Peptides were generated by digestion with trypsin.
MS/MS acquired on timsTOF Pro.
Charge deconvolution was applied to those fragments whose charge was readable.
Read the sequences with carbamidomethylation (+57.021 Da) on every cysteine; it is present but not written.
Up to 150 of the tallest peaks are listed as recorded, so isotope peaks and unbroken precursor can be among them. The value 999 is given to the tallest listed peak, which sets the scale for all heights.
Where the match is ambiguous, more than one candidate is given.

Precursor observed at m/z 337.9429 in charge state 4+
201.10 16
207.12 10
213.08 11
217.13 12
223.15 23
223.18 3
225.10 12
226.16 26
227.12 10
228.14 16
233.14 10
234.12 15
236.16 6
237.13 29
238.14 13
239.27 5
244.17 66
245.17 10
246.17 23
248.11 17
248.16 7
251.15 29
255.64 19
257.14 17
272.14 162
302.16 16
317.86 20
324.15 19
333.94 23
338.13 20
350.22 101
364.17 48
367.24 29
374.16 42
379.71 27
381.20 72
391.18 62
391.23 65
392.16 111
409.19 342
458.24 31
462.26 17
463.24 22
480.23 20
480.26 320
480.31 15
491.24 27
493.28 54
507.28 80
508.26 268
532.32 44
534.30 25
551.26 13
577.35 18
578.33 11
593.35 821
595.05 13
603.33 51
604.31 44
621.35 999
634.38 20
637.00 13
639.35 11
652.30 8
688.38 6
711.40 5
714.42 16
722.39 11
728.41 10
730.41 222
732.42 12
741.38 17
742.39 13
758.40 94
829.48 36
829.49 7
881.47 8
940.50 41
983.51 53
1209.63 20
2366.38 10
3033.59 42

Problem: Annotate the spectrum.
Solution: 223.15 is LH-CO internal | 226.16 is y2-H2O | 237.13 is HV internal | 244.17 is y2 | 251.15 is LH internal | 272.14 is b2 | 350.22 is HVL internal | 379.71 is b6^2+ | 381.20 is a3 | 391.18 is b3-H2O | 391.23 is y3 | 392.16 is b3-NH3 | 409.19 is b3 | 480.26 is a4 | 491.24 is b4-NH3 | 508.26 is b4 | 593.35 is a5 | 603.33 is b5-H2O | 604.31 is b5-NH3 | 621.35 is b5 | 728.41 is y6 | 730.41 is a6 | 741.38 is b6-NH3 | 758.40 is b6 | 940.50 is b8-H2O

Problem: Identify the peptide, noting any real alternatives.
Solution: RDHVLHVTFPK
Confidence: 99%
Competing matches: none close